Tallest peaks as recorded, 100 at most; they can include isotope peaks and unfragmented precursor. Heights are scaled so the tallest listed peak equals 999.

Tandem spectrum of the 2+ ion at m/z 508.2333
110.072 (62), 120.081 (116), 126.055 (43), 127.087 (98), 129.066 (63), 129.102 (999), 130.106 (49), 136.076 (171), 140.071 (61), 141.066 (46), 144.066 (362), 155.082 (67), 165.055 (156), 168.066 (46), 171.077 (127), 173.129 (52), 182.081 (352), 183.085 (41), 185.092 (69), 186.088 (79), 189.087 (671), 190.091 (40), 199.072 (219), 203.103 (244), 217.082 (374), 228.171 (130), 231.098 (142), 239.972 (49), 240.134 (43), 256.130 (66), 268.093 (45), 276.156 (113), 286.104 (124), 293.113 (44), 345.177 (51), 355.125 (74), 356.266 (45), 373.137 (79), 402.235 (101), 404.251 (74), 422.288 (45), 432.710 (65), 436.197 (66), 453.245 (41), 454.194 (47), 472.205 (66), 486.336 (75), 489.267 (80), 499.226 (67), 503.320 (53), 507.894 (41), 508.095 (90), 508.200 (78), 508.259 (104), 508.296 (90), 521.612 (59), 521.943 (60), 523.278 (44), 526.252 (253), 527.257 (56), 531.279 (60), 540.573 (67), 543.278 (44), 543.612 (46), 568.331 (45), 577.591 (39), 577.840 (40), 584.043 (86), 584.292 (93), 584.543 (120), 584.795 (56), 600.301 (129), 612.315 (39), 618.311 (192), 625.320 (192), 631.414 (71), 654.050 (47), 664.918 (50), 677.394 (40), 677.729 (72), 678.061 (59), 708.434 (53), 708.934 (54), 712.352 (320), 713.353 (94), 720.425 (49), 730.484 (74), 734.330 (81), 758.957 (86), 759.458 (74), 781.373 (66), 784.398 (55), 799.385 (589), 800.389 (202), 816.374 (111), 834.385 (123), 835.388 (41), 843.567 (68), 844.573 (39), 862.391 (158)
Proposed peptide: DTSSVKSEY [99%]
Modifications: none
Mass error: +1.5 ppm
Species: Homo sapiens
Residues the ladder does not order: D1-T2, S7-E8
Explained peaks: 136.076 is Imm-Y, 182.081 is y1+, 183.085 is y1+ iso1, 189.087 is a2+, 190.091 is a2+ iso1, 199.072 is b2-H2O+, 217.082 is b2+, 228.171 is internal VK, 286.104 is b3-H2O+, 293.113 is y2-H2O+, 345.177 is internal KSE, 373.137 is b4-H2O+, 402.235 is internal SSVK, 472.205 is b5-H2O+, 499.226 is precursor-H2O++, 526.252 is y4+, 527.257 is y4+ iso1, 600.301 is b6-H2O+, 618.311 is b6+, 625.320 is y5+, 712.352 is y6+, 713.353 is y6+ iso1, 781.373 is y7-H2O+, 799.385 is y7+, 800.389 is y7+ iso1, 816.374 is b8-H2O+, 834.385 is b8+, 835.388 is b8+ iso1

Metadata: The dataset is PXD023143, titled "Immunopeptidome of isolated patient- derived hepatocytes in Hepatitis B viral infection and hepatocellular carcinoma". Material from Homo sapiens was analysed. Experimental condition: extract: HLA-I bound peptides (immunoprecipitation). No enzymatic digestion preceded the measurement of these peptides. Instrument and fragmentation method: Orbitrap Fusion Lumos, HCD.